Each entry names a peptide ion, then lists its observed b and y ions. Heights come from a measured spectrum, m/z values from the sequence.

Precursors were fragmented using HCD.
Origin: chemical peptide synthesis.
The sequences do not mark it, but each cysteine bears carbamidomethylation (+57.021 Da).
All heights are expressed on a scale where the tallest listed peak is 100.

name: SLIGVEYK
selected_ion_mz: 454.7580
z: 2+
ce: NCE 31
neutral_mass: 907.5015
|| mz || Relative intensity || ion ||
|| 147.113 || 21 || y1+ ||
|| 201.123 || 80 || b2+ ||
|| 298.158 || 4 || y5++ ||
|| 310.176 || 46 || y2+ ||
|| 314.207 || 3 || b3+ ||
|| 354.700 || 8 || y6++ ||
|| 371.229 || 8 || b4+ ||
|| 439.219 || 12 || y3+ ||
|| 538.287 || 9 || y4+ ||
|| 595.309 || 89 || y5+ ||
|| 599.340 || 2 || b6+ ||
|| 708.393 || 100 || y6+ ||
|| 821.477 || 3 || y7+ ||
$$$$

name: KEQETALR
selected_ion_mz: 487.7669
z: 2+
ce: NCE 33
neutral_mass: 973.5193
|| mz || Relative intensity || ion ||
|| 175.119 || 100 || y1+ ||
|| 258.145 || 12 || b2+ ||
|| 288.203 || 18 || y2+ ||
|| 344.169 || 14 || b6++ ||
|| 359.240 || 22 || y3+ ||
|| 460.288 || 26 || y4+ ||
|| 589.330 || 19 || y5+ ||
|| 687.331 || 6 || b6+ ||
|| 846.432 || 4 || y7+ ||
$$$$

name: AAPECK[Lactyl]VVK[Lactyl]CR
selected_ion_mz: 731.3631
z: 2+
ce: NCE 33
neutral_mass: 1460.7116
|| mz || Relative intensity || ion ||
|| 143.081 || 18 || b2+ ||
|| 175.119 || 100 || y1+ ||
|| 240.134 || 37 || b3+ ||
|| 369.177 || 15 || b4+ ||
|| 529.208 || 16 || b5+ ||
|| 1319.645 || 6 || y9+ ||
$$$$

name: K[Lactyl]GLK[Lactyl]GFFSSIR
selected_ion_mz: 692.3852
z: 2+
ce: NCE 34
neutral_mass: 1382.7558
|| mz || Relative intensity || ion ||
|| 175.119 || 100 || y1+ ||
|| 258.145 || 14 || b2+ ||
|| 288.203 || 14 || y2+ ||
|| 371.229 || 18 || b3+ ||
|| 628.366 || 16 || b5+ ||
|| 775.435 || 36 || b6+ ||
$$$$

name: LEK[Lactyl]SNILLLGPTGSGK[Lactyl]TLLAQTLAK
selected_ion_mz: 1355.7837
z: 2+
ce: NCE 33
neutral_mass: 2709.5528
|| mz || Relative intensity || ion ||
|| 147.113 || 30 || y1+ ||
|| 432.282 || 57 || y4+ ||
|| 443.250 || 100 || b3+ ||
|| 631.377 || 49 || y6+ ||
|| 757.409 || 65 || b6+ ||
|| 870.493 || 55 || b7+ ||
|| 958.593 || 47 || y9+ ||
|| 1614.906 || 71 || y16+ ||
$$$$